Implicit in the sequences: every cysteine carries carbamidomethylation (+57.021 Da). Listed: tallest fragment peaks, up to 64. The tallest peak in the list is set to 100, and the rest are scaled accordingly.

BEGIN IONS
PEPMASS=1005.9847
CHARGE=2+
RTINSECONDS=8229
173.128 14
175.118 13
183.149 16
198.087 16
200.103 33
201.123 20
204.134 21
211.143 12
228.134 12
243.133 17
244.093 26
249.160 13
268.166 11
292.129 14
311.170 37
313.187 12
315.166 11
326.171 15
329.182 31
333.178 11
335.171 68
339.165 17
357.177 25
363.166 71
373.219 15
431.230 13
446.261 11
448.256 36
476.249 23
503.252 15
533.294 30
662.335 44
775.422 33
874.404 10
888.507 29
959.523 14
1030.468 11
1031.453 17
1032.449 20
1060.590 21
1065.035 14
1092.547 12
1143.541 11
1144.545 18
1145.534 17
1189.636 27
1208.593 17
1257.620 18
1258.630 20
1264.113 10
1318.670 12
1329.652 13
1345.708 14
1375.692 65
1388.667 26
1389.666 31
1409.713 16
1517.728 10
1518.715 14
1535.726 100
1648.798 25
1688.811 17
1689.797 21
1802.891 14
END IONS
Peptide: AGAYICGEETALIESLEGK [99%]
Modifications: only the fixed ones; Formula: C86H139N21O32S; Calculated mass: 2009.9616 Da; Mass error: -3.3 ppm; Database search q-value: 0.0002; Protein: NADH-quinone oxidoreductase subunit F (nuoF, O66841)
Assigned peaks: 1535.726 is y14, 363.166 is b4, 335.171 is a4, 1375.692 is y13, 662.335 is y6, 448.256 is a5, 775.422 is y7, 200.103 is b3, 533.294 is y5, 888.507 is y8, 1189.636 is y11, 1648.798 is y15, 476.249 is b5, 204.134 is y2, 1060.590 is y10, 201.123 is int(SL), 243.133 is int(IE), 1518.715 is y14-NH3, 292.129 is int(GAY), 173.128 is int(SL-CO), 1318.670 is y12, 333.178 is y3, 446.261 is y4, 315.166 is y3-H2O, 1517.728 is y14-H2O

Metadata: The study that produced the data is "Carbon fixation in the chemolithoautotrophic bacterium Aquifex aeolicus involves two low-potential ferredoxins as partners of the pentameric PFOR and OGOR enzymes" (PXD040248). The sample is from Aquifex aeolicus. Recorded for this sample: strain: VF5; material: cells; medium: SME mineral medium with thiosulfate under H2/CO2; time: late exponential phase; extract: total protein extract (5% SDS), S-Trap digestion. The peptides come from proteins digested with trypsin. The spectra come from Q Exactive, and fragmentation was by HCD.